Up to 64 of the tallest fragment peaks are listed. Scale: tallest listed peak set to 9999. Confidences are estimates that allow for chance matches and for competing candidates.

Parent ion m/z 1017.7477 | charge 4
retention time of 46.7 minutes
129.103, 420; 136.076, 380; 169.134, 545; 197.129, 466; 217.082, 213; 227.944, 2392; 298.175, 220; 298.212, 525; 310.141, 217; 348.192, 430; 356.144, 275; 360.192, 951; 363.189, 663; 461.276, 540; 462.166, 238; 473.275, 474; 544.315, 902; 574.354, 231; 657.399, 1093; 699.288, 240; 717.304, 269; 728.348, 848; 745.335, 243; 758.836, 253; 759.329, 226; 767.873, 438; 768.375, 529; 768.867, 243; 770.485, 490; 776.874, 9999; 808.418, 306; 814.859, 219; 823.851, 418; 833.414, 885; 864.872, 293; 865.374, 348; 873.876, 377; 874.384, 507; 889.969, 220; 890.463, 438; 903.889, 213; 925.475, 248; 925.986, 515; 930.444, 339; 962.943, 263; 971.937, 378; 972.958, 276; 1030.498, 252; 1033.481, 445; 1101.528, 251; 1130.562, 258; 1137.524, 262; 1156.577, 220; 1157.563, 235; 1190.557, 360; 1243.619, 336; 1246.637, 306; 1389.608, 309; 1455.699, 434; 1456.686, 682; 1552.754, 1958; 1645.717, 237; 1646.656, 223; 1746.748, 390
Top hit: TDMGGPSATKSPEEGAETPVYLALLPPDSGGPHGQFISEK
Confidence in the match: very likely
Modified residues: none | Formula: C178H275N45O62S | Theoretical neutral mass: 4066.9470 Da | Error: +3.6 ppm | Matched intensity: 78% | Backbone bonds with an ion: 16 of 39 | Organism: Heterocephalus glaber | Residues the ladder does not order: T1-D2, M3-G5, P6-S11, P12-A16, P19-V20, Y21-L22, P27-D28, G30-H33, G34-I37, S38-K40
Fragment matches: y15^2 = 776.874, y15 = 1552.754, internal PVYLAL = 657.399, internal PVY = 360.192, internal PVYLA = 544.315, y16^2 = 833.414, y14^2 = 728.348, b29^2 = 1456.686, y3 = 363.189, internal PV-CO = 169.134, internal YLAL = 461.276, y15-NH3^2 = 768.375, internal LAL = 298.212, b18^2 M+1 = 874.384, internal PVYL = 473.275, internal PV = 197.129, b11 = 1033.481, y15-H2O^2 = 767.873, y17^2 M+1 = 890.463, y14 = 1455.699, internal YLA = 348.192, y1-H2O = 129.103, b18 = 1746.748, Y immonium = 136.076, b20^2 = 971.937, b18^2 = 873.876, b18-NH3^2 = 865.374, y12 = 1243.619, y7 = 808.418, b18-H2O^2 = 864.872, internal PEE = 356.144, b20-H2O^2 = 962.943, b16^2 = 758.836, y18^2 = 925.475, b8-H2O = 699.288, b5 = 462.166, b17 = 1645.717, y11 = 1156.577, internal TPV = 298.175, y17^2 = 889.969, internal PPD = 310.141, b2 = 217.082

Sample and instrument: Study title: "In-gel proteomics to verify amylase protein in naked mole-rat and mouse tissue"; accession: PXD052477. Organisms in this study: Mus musculus and Heterocephalus glaber. The sample: extract: in-gel tryptic digest. Enzyme: trypsin. Spectra from Orbitrap Exploris 480, fragmentation method HCD.